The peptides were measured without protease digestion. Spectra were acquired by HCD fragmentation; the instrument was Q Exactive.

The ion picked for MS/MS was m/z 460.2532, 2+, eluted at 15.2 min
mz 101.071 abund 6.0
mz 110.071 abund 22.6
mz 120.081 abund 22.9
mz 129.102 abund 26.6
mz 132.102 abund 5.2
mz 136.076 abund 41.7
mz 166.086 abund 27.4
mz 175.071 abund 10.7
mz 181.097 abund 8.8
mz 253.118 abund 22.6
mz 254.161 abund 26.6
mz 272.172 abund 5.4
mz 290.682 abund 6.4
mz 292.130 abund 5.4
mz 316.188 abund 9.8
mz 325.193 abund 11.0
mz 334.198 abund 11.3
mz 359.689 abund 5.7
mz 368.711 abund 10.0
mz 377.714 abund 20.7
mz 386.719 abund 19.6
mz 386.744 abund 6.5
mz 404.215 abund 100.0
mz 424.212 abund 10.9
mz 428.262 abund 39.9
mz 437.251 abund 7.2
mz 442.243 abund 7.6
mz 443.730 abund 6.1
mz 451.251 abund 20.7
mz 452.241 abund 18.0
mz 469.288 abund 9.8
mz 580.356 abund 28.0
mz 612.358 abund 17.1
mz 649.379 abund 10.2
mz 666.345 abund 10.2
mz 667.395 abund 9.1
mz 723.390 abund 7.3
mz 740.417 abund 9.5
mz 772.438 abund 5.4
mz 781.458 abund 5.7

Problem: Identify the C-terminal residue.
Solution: It is phenylalanine (F).

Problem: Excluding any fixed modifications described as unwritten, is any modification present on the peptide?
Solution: None.

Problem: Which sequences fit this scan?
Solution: PRPTKSSF (confidence 98%)

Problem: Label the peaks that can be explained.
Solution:
y1 +F	166.086
y2 +S	253.118
y6	666.345
b2 +PR	254.161
b5 +PTK	580.356
b5^2	290.682
b6 +S	667.395
b6^2	334.198
b7^2 +S	377.714
b6-H2O	649.379
b6-H2O^2	325.193
b7-H2O^2	368.711
precursor-H2O^2	451.251
int. TKSS	404.215
immonium F	120.081

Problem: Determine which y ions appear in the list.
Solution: y1, y2 and y6.

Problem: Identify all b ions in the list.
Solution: b2, b5, b6 and b7.

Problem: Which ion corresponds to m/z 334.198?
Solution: Peak m/z 334.198 -> b6^2: the first 6 residues (PRPTKS), charge 2+.